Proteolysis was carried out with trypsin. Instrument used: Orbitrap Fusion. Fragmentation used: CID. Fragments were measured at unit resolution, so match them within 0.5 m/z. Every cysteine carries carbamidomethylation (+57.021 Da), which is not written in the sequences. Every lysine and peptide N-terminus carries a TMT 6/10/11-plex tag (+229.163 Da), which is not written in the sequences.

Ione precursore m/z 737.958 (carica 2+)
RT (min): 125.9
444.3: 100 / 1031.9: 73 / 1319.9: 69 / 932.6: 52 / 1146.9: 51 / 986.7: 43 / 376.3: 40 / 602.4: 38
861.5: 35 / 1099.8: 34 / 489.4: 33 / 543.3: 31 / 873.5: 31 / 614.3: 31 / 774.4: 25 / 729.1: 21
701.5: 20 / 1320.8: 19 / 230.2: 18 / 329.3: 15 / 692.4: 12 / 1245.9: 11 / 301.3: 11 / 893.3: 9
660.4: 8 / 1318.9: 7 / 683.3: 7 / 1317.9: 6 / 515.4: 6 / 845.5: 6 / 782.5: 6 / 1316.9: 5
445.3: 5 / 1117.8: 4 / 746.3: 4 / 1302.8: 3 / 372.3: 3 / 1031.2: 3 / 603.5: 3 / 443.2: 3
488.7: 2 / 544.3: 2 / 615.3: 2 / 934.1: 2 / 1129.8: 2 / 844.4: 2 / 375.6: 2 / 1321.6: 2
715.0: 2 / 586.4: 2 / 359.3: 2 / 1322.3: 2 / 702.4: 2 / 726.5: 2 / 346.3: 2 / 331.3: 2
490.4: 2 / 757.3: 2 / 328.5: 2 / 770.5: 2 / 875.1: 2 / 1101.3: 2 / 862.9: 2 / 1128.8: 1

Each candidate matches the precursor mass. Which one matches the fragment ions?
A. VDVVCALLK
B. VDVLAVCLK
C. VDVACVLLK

C fits best. The counts of b and y ions that match are 12 for A, 10 for B and 16 for C.

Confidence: confident, 99%
Identified fragments:
301.3  a1+
329.3  b1+
376.3  y1+
444.3  b2+
445.3  b2+ 13C
489.4  y2+
490.4  y2+ 13C
515.4  a3+
543.3  b3+
544.3  b3+ 13C
602.4  y3+
603.5  y3+ 13C
614.3  b4+
615.3  b4+ 13C
701.5  y4+
702.4  y4+ 13C
729.1  prec-H2O++
774.4  b5+
844.4  y5-NH3+
845.5  a6+
861.5  y5+
873.5  b6+
932.6  y6+
986.7  b7+
1031.9  y7+
1099.8  b8+
1129.8  y8-NH3+
1146.9  y8+